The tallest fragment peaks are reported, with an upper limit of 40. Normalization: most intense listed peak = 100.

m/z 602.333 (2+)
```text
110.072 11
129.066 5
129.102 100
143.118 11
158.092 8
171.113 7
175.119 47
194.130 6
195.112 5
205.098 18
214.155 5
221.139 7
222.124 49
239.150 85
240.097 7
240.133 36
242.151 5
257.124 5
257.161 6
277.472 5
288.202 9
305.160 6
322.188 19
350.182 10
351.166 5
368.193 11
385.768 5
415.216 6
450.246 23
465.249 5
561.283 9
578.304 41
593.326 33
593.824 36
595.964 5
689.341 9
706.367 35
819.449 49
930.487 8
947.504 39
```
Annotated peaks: y1 (175.119), y2 (322.188), y3 (450.246), y4 (578.304), y5 (706.367), y6 (819.449), y7 (947.504), b2 (257.161), y1-NH3 (158.092), y2-NH3 (305.160), y4-NH3 (561.283), y5-NH3 (689.341), y7-NH3 (930.487), b2-H2O (239.150), b2-NH3 (240.133), b3-NH3 (368.193), p-H2O 2+ (593.326), p-NH3 2+ (593.824), internal QL-CO (214.155), internal QL (242.151), internal QQ (257.124)
First choice: QKQLQQQFR (0.99)
Modifications: none; Calculated mass: 1202.6520 Da; Organism: Homo sapiens; Order not shown by the fragments: Q1-K2

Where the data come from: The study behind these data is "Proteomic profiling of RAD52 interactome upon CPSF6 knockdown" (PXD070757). Organism(s): Homo sapiens. Sample conditions: strain: HEK293T; material: cells; genotype: control shRNA; treatment: RAD52-FLAG bait; extract: anti-FLAG immunoprecipitation. Digest: trypsin. Acquisition: HCD on Q Exactive.